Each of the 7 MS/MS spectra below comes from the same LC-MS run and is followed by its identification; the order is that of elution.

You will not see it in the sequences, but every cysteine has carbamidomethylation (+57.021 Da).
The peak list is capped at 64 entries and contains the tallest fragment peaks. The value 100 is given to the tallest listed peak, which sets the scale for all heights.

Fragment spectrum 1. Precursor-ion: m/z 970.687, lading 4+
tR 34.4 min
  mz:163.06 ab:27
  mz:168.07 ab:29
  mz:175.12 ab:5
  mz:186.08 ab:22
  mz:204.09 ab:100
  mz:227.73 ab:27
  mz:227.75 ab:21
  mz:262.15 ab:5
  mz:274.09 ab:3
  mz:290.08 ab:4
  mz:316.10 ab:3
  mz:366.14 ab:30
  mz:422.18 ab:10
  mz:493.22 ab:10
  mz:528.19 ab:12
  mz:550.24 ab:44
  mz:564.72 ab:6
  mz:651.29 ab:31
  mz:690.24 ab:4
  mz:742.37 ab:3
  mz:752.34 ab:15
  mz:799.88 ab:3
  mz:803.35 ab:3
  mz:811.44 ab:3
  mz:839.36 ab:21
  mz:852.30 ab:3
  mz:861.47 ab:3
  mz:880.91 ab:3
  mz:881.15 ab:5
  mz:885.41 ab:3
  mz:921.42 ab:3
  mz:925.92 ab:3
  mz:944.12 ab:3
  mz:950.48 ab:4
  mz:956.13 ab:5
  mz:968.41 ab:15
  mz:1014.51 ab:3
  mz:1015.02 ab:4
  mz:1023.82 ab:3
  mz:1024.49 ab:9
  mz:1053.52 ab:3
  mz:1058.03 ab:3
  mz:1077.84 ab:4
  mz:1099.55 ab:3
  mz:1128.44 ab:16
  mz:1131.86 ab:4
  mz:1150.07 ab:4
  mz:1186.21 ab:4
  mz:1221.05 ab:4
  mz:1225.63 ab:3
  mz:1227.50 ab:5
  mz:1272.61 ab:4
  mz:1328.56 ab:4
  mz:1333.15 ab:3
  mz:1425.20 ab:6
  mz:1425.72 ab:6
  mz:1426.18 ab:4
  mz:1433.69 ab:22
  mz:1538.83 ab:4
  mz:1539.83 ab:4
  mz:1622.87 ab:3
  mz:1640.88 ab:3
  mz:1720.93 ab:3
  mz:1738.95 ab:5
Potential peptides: {"WLNRPQN[Glycan:HexNAc2Hex5]ISILTVCESTTGACSR": "90%"}
Bond coverage: 12 of 22
Observed mass: 3878.719 Da
Residues the ladder does not order: W1-L11
Matched peaks:
175.12: y1+
262.15: y2+
422.18: y3+
493.22: y4+
550.24: y5+
651.29: y6+
752.34: y7+
839.36: y8+
968.41: y9+
1128.44: y10+
564.72: y10++
1227.50: y11+
1328.56: y12+
168.07: ox HexNAc-2H2O
186.08: ox HexNAc-H2O
204.09: ox HexNAc
366.14: ox HexHexNAc
528.19: ox Hex2HexNAc
956.13: Y1+++
1023.82: Y2+++
1077.84: Y3+++
1131.86: Y4+++
1433.69: Y1++
290.08: internal-CE

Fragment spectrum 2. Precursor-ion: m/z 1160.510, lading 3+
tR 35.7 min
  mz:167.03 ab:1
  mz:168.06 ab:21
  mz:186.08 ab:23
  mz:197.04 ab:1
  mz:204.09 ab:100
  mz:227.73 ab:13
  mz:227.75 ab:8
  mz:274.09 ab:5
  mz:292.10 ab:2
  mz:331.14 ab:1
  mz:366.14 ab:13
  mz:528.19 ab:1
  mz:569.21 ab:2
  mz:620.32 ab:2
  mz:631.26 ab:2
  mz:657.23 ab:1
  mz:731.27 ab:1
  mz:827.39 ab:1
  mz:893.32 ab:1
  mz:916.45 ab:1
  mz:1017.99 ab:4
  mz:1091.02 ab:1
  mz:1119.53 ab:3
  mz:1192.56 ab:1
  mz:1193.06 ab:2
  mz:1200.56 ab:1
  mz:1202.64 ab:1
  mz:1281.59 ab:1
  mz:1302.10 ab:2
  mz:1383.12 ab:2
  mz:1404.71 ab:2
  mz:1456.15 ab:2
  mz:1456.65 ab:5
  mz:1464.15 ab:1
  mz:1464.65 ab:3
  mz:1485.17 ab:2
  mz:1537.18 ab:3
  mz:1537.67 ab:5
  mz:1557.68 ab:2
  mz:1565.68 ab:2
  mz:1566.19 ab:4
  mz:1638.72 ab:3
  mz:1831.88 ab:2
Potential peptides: {"LGCWNPVTGLNGSLTDK with an N-glycan of about 1648 Da, composition not settled": "90%"}
Observed mass: 3478.508 Da
Matched peaks:
620.32: y6+
331.14: b3+
631.26: b5+
827.39: b7+
168.06: ox HexNAc-2H2O
186.08: ox HexNAc-H2O
204.09: ox HexNAc
366.14: ox HexHexNAc
528.19: ox Hex2HexNAc
916.45: Y0++
1017.99: Y1++
1091.02: Y1+Fuc++
1119.53: Y2++
1192.56: Y2+Fuc++
1200.56: Y3++
1281.59: Y4++
1831.88: Y0+
1193.06: Y2+Fuc++ iso1

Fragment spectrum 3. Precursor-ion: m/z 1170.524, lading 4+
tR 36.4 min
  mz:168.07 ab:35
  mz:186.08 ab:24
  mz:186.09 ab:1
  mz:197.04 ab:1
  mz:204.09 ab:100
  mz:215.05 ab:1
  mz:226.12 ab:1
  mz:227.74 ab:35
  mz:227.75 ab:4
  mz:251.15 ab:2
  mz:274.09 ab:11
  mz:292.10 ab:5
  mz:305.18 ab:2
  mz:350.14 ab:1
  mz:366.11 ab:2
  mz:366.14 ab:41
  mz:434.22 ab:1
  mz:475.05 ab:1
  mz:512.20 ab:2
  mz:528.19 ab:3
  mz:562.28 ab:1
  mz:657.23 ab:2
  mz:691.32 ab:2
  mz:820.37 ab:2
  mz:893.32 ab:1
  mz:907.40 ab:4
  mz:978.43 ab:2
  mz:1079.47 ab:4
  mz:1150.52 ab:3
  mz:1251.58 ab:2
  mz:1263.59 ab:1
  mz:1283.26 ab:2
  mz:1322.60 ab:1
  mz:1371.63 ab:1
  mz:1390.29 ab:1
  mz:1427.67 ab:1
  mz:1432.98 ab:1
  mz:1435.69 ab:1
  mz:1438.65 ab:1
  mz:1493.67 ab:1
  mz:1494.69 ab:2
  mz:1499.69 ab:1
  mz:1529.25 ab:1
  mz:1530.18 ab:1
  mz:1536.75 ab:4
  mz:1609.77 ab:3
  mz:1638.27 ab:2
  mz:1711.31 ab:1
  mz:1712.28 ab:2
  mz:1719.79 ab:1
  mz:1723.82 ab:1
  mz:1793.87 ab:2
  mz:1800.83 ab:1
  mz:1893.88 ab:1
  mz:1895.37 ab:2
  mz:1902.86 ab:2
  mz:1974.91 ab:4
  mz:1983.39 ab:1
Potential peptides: {"LHPNVTLDGESLVATATATASEEQEGTK with an N-glycan of about 1810 Da, composition not settled": "90%"}
Observed mass: 4678.067 Da
Matched peaks:
305.18: y3+
434.22: y4+
562.28: y5+
691.32: y6+
820.37: y7+
907.40: y8+
978.43: y9+
1079.47: y10+
1150.52: y11+
1251.58: y12+
1322.60: y13+
1494.69: y15+
1793.87: y18+
251.15: b2+
168.07: ox HexNAc-2H2O
186.08: ox HexNAc-H2O
204.09: ox HexNAc
366.14: ox HexHexNAc
512.20: ox HexHexNAcFuc
528.19: ox Hex2HexNAc
1536.75: Y1++
1609.77: Y1+Fuc++
1638.27: Y2++
1711.31: Y2+Fuc++

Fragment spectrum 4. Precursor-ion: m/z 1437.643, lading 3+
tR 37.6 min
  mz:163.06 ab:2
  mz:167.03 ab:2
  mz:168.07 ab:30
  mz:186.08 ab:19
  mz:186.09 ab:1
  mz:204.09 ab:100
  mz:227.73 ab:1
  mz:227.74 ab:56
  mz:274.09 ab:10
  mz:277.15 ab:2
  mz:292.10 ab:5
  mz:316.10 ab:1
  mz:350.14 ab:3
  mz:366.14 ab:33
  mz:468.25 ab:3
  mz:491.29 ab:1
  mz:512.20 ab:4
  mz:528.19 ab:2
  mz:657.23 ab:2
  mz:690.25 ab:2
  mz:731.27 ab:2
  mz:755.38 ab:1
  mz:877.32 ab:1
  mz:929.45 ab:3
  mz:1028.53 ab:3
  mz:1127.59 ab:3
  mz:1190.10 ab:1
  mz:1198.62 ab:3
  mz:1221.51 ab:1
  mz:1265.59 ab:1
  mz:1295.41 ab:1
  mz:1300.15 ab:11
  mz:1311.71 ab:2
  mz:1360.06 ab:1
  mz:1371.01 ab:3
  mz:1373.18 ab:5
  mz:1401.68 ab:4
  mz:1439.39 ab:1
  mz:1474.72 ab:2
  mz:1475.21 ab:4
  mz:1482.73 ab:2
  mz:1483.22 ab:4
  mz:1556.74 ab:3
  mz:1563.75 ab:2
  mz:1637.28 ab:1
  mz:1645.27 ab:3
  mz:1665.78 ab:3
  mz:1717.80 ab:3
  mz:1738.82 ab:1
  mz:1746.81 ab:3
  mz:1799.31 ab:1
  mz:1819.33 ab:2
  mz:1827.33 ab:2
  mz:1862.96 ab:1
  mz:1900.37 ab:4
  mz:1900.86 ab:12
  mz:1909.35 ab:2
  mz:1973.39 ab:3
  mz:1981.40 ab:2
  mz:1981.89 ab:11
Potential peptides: {"YIITWDHVVALSNESTVTGYK with an N-glycan of about 1915 Da, composition not settled": "90%"}
Observed mass: 4309.907 Da
Matched peaks:
468.25: y4+
755.38: y7+
277.15: b2+
491.29: b4+
929.45: b7+
1028.53: b8+
1127.59: b9+
1198.62: b10+
1311.71: b11+
168.07: ox HexNAc-2H2O
186.08: ox HexNAc-H2O
204.09: ox HexNAc
366.14: ox HexHexNAc
512.20: ox HexHexNAcFuc
528.19: ox Hex2HexNAc
1300.15: Y1++
1373.18: Y1+Fuc++
1401.68: Y2++
1474.72: Y2+Fuc++
1482.73: Y3++
1563.75: Y4++
1475.21: Y2+Fuc++ iso1
1483.22: Y3++ iso1

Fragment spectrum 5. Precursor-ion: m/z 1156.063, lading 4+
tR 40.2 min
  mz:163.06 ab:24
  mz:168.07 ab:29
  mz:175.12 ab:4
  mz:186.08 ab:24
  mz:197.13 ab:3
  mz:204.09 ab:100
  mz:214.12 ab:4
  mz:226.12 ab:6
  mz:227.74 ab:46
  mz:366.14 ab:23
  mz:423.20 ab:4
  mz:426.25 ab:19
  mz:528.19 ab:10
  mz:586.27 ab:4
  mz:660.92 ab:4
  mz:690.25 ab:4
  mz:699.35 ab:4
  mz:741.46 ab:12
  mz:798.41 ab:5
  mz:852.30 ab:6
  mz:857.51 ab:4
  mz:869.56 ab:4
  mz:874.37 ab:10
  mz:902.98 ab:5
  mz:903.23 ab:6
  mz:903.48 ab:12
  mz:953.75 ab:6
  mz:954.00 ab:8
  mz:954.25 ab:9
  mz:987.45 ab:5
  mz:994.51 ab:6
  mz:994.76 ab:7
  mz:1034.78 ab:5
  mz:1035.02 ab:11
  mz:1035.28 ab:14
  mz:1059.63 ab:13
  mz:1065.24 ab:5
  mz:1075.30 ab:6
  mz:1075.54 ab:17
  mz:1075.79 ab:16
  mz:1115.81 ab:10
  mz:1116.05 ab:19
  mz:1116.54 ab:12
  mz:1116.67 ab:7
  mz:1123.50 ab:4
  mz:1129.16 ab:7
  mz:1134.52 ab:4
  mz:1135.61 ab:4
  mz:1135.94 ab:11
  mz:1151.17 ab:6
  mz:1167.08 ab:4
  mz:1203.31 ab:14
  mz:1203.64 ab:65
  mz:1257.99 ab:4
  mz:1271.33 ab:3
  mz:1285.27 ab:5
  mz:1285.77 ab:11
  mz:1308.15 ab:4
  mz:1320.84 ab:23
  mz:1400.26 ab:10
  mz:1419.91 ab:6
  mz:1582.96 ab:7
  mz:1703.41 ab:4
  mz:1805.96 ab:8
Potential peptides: {"VNMSEDCPQILPSTHIYVPVGVVKPITLAAR, glycosylated (about 1216 Da of glycan, composition uncertain)": "90%"}
Observed mass: 4620.223 Da
Matched peaks:
175.12: y1+
741.46: y7+
869.56: y8+
1320.84: y13+
660.92: y13++
1419.91: y14+
1582.96: y15+
1059.63: y20++
1285.27: y24++
214.12: b2+
168.07: ox HexNAc-2H2O
186.08: ox HexNAc-H2O
204.09: ox HexNAc
366.14: ox HexHexNAc
528.19: ox Hex2HexNAc
1135.61: Y0+++
1203.31: Y1+++
423.20: internal-PSTH
699.35: internal-PSTHIY
1135.94: Y0+++ iso1
1285.77: y24++ iso1

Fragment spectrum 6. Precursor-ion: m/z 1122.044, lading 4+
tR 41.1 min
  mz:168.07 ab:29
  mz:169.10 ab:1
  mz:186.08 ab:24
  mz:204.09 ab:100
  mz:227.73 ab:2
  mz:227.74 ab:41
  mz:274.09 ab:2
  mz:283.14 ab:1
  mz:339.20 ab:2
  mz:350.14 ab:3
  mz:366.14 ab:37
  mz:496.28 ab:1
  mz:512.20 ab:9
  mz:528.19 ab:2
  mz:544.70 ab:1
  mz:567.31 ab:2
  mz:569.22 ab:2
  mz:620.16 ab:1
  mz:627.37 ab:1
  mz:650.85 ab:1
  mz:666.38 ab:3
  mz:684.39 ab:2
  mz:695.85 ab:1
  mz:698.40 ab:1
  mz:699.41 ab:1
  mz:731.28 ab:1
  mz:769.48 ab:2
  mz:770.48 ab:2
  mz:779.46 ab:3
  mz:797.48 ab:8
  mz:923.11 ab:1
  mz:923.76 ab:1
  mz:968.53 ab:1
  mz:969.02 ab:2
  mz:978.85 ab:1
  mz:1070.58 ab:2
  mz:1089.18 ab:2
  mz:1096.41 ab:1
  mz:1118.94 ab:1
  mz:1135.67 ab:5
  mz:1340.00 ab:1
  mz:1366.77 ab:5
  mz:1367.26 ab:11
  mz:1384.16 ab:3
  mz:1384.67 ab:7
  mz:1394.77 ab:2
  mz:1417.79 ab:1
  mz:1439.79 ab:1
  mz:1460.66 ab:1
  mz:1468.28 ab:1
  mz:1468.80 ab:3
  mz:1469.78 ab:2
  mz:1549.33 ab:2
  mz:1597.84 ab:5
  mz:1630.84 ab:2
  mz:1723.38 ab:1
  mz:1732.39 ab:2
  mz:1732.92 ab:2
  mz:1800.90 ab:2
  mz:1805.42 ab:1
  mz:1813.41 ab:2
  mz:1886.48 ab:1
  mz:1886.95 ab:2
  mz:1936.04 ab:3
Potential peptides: {"ALVTLEGIPAAVPGQPAELQLNVTK, glycosylated (about 1956 Da of glycan, composition uncertain)": "90%"}
Observed mass: 4484.147 Da
Matched peaks:
1394.77: y13+
627.37: b6+
684.39: b7+
797.48: b8+
1135.67: b12+
1417.79: b15+
666.38: b7-H2O+
779.46: b8-H2O+
769.48: a8+
168.07: ox HexNAc-2H2O
186.08: ox HexNAc-H2O
204.09: ox HexNAc
366.14: ox HexHexNAc
512.20: ox HexHexNAcFuc
528.19: ox Hex2HexNAc
1366.77: Y1++
1439.79: Y1+Fuc++
1549.33: Y3++
169.10: internal-PA
283.14: internal-PGQ
339.20: internal-GIPA
1367.26: Y1++ iso1

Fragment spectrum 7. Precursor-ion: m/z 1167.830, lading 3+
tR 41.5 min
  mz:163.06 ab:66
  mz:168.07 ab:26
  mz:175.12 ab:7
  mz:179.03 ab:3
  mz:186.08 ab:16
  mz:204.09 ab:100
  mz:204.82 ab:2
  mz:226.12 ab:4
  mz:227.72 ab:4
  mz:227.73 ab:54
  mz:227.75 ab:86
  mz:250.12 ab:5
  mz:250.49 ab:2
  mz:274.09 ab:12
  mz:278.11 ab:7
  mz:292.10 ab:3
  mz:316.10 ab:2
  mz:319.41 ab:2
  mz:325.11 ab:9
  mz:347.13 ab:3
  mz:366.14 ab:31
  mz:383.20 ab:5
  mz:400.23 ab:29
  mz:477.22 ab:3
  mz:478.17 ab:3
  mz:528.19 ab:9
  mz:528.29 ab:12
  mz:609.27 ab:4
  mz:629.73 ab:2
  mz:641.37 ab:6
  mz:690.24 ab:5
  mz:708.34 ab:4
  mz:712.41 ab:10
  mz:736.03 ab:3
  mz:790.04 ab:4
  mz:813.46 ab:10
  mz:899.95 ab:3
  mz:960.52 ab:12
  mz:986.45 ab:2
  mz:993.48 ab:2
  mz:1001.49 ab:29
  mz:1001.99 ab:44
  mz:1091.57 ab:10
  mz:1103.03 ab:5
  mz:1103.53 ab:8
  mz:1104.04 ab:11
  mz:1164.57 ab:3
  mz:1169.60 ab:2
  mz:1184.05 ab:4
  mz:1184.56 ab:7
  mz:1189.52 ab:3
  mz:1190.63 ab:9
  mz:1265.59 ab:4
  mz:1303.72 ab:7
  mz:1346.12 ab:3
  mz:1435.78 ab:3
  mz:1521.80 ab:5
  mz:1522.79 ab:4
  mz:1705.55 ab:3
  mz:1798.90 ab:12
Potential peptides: {"NYSMIVMFTALQPQR, glycosylated (about 1703 Da of glycan, composition uncertain)": "90%"}
Observed mass: 3500.468 Da
Matched peaks:
175.12: y1+
400.23: y3+
528.29: y4+
641.37: y5+
712.41: y6+
813.46: y7+
960.52: y8+
1091.57: y9+
1190.63: y10+
1303.72: y11+
1521.80: y13+
278.11: b2+
609.27: b5+
708.34: b6+
986.45: b8+
383.20: y3-NH3+
347.13: b3-H2O+
478.17: b4-H2O+
250.12: a2+
168.07: ox HexNAc-2H2O
186.08: ox HexNAc-H2O
204.09: ox HexNAc
366.14: ox HexHexNAc
528.19: ox Hex2HexNAc
899.95: Y0++
1001.49: Y1++
1103.03: Y2++
1184.05: Y3++
1798.90: Y0+
226.12: internal-QP
1001.99: Y1++ iso1
1103.53: Y2++ iso1
1104.04: Y2++ iso2
1184.56: Y3++ iso1

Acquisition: The proteins were cleaved with trypsin. Which fragmentation method? HCD.